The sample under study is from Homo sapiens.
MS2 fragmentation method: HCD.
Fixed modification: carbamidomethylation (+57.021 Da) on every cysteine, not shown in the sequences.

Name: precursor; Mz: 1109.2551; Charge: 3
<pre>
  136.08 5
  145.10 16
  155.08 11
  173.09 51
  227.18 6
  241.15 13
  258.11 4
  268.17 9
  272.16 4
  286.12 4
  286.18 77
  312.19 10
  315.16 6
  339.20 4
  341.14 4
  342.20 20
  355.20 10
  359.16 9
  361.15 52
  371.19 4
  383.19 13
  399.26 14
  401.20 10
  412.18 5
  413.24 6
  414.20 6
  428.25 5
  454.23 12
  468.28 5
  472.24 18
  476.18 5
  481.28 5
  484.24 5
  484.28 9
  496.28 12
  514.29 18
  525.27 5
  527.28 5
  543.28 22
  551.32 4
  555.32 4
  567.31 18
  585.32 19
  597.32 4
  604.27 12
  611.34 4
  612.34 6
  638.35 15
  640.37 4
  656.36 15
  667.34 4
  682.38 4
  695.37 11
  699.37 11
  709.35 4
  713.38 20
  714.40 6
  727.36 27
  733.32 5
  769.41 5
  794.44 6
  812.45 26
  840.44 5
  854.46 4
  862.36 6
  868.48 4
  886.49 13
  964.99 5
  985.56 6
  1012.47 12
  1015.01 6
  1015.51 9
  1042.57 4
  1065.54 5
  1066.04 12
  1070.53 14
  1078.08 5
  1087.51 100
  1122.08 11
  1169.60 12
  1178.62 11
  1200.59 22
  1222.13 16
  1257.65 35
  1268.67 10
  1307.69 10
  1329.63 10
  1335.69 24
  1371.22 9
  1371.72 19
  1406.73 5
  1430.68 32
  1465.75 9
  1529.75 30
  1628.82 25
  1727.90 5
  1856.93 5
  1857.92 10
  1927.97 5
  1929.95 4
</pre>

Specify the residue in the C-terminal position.
G, that is, glycine.

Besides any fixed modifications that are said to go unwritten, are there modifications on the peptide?
None to report.

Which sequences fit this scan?
TALLDAAGVASLLTTAEVVVTEIPKEEKDPGMG, probability 0.99

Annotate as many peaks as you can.
1087.51 is y10, 286.18 is b3, 361.15 is y4, 173.09 is b2, 1257.65 is y24^2, 1430.68 is y13, 1529.75 is y14, 727.36 is int(PKEEKD), 812.45 is b9, 1628.82 is y15, 1335.69 is y26^2, 1200.59 is y11, 713.38 is b8, 342.20 is int(LLD), 1371.72 is y27^2+i, 585.32 is b6, 567.31 is b6-H2O, 514.29 is b5, 1222.13 is y23^2, 145.10 is a2, 656.36 is b7, 638.35 is b7-H2O, 399.26 is b4, 604.27 is y6, 1066.04 is y20^2+i, 1169.60 is y22-H2O^2, 496.28 is b5-H2O, 1122.08 is y21^2, 695.37 is b8-H2O, 1178.62 is y22^2, 155.08 is b2-H2O, 1329.63 is y12, 401.20 is int(TAEV), 355.20 is int(PKE), 268.17 is b3-H2O, 1015.51 is y19^2+i, 1371.22 is y27^2, 227.18 is int(LL), 862.36 is y8, 794.44 is b9-H2O, 1015.01 is y19^2, 315.16 is int(GVAS), 612.34 is int(PKEEK), 413.24 is int(ALLD), 1065.54 is y20^2, 1727.90 is y16, 733.32 is y7, 1406.73 is y28^2, 476.18 is y5, 468.28 is int(EIPK), 1927.97 is y18, 1856.93 is y17, 484.24 is int(PKEE), 371.19 is int(LDAA), 258.11 is int(DAA), 286.12 is int(PGM), 272.16 is int(ASL)

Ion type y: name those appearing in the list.
y4, y5, y6, y7, y8, y10, y11, y12, y13, y14, y15, y16, y17, y18, y19, y20, y21, y22, y23, y24, y26, y27 and y28.

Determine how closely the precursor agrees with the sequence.
The calculated value is m/z 1109.2531, and the resulting error is +1.8 ppm.

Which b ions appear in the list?
b2, b3, b4, b5, b6, b7, b8 and b9.